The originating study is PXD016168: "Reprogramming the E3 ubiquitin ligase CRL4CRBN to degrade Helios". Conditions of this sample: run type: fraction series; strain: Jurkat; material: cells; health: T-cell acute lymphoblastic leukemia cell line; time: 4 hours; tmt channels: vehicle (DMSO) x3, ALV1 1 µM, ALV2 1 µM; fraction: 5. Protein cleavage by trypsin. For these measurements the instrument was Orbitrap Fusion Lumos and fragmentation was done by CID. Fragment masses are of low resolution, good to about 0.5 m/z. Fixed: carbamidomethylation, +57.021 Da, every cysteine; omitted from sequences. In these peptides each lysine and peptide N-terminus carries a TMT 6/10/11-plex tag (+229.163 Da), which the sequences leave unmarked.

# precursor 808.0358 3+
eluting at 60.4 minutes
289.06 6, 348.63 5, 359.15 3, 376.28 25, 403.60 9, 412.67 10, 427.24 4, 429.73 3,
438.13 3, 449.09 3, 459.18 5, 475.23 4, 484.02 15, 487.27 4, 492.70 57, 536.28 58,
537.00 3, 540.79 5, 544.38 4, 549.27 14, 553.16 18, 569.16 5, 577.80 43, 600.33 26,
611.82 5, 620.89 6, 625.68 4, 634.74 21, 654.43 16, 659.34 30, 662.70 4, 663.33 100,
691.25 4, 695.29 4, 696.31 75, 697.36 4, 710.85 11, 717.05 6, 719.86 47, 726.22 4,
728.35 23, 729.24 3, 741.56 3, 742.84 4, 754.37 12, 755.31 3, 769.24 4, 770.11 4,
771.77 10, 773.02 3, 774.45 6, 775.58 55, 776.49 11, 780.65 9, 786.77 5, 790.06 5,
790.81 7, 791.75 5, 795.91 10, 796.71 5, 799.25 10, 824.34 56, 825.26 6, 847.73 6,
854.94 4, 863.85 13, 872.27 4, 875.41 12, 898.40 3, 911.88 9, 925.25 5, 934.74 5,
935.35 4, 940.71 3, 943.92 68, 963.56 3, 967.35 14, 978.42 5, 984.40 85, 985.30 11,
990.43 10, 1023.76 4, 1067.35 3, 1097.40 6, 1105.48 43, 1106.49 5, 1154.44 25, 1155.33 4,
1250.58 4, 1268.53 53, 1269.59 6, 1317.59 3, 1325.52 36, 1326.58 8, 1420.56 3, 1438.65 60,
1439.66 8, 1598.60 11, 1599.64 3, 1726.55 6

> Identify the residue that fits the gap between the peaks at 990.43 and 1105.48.
A residue mass of 115.03, that of aspartate (D), matches the observed gap of 115.05.

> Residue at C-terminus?
Residue: lysine (K).

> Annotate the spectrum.
y1 +K	376.28
y2 +C	536.28
y3 +C	696.31
y3++	348.63
y4 +Q	824.34
y4++	412.67
y5 +C	984.40
y5++	492.70
y6 +L	1097.40
y6++	549.27
y7 +G	1154.44
y7++	577.80
y8 +Y	1317.59
y8++	659.34
y10++ +DD	774.45
y11++ +M(ox)	847.73
y12++ +Q	911.88
b1 +E	359.15
b2 +Q	487.27
b3 +I	600.33
b4 +Q	728.35
b5 +M(ox)	875.41
b6 +D	990.43
b7 +D	1105.48
b7++	553.16
b8 +Y	1268.53
b8++	634.74
b9 +G	1325.52
b9++	663.33
b10 +L	1438.65
b10++	719.86
b11 +C	1598.60
b12++ +Q	863.85
b13++ +C	943.92
y5-NH3	967.35
b9-H2O++	654.43
b10-H2O++	710.85
b11-H2O++	790.81
b12-H2O++	854.94
a2	459.18
y3 iso1	697.36
b4 iso1	729.24
y4 iso1	825.26
y5 iso1	985.30
b7 iso1	1106.49
y7 iso1	1155.33
b8 iso1	1269.59
b9 iso1	1326.58
b10 iso1	1439.66
b11 iso1	1599.64

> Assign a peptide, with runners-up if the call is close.
EQIQM(ox)DDYGLCQCCK
Reliability: high, 99%

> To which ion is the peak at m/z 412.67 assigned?
m/z 412.67 is y4++: the last 4 residues (QCCK), charge 2+.

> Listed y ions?
y1, y2, y3, y4, y5, y6, y7, y8, y10, y11 and y12.